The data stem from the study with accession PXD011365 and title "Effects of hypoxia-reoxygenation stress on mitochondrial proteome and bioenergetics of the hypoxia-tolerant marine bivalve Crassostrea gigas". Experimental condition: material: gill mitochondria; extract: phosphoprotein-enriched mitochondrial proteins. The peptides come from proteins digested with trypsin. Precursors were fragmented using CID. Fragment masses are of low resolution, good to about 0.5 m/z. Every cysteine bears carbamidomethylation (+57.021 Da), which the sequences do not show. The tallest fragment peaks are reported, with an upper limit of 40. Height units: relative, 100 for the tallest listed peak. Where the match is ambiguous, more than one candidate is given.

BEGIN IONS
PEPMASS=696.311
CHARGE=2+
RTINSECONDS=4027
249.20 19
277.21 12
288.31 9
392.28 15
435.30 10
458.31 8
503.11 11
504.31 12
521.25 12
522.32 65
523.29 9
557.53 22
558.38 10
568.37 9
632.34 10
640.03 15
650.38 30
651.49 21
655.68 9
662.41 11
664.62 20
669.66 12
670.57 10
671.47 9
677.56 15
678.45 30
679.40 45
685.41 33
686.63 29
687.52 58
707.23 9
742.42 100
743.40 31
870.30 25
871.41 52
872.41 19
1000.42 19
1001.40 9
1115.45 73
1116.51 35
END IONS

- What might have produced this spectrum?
  LYDEEGYSM[+15.9949]LR
Confidence in the match: 99%
Also possible: none

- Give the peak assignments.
  249.20 (a2+); 277.21 (b2+); 288.31 (y2+); 392.28 (b3+); 435.30 (y3+); 504.31 (y4-H2O+); 521.25 (b4+); 522.32 (y4+); 523.29 (y4+ isotope); 632.34 (b5-H2O+); 640.03 (y10++); 650.38 (b5+); 685.41 (y5+); 687.52 (parent-H2O++); 707.23 (b6+); 742.42 (y6+); 743.40 (y6+ isotope); 870.30 (b7+); 871.41 (y7+); 872.41 (y7+ isotope); 1000.42 (y8+); 1001.40 (y8+ isotope); 1115.45 (y9+); 1116.51 (y9+ isotope)

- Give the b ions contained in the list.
  b2, b3, b4, b5, b6 and b7.

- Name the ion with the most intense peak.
  m/z 742.42 represents y6+, namely the last 6 residues (GYSMLR), charge 1+.

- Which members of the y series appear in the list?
  y2, y3, y4, y5, y6, y7, y8, y9 and y10.